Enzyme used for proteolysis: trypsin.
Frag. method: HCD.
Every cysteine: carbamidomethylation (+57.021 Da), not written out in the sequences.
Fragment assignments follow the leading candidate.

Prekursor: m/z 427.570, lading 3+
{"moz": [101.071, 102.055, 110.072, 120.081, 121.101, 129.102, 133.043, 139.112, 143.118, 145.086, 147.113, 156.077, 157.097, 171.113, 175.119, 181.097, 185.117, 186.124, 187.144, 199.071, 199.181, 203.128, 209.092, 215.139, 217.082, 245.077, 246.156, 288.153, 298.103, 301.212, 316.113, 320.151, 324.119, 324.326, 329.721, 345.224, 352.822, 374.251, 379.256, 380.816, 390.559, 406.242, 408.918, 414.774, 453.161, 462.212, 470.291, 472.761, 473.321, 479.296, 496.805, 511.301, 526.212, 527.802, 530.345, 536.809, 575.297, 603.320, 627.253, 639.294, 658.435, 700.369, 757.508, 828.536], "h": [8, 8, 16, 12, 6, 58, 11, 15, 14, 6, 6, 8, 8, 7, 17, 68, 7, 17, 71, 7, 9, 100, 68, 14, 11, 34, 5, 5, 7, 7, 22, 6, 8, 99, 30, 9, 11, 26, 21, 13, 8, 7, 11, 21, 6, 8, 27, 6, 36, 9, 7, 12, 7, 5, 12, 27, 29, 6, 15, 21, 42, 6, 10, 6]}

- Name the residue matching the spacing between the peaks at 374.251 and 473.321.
  The step is 99.070; valine (V) has residue mass 99.068 and matches it.

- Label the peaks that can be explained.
  y(1) = 147.113, y(3) = 374.251, y(4) = 473.321, y(5)^2 = 301.212, y(6) = 658.435, y(6)^2 = 329.721, y(7) = 757.508, y(7)^2 = 379.256, y(8) = 828.536, y(8)^2 = 414.774, y(9)^2 = 479.296, y(10)^2 = 536.809, y(11)^3 = 390.559, b(2) = 209.092, b(3) = 324.119, b(4) = 453.161, y(1)-H2O = 129.102, y(9)-H2O^2 = 470.291, y(10)-H2O^2 = 527.802, a(2) = 181.097, internal DEA-H2O = 298.103, internal DEA = 316.113, imm(Q) = 101.071, imm(E) = 102.055

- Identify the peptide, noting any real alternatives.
  (pyro)-QPDEAVGKVARK
ID confidence: very high, 99%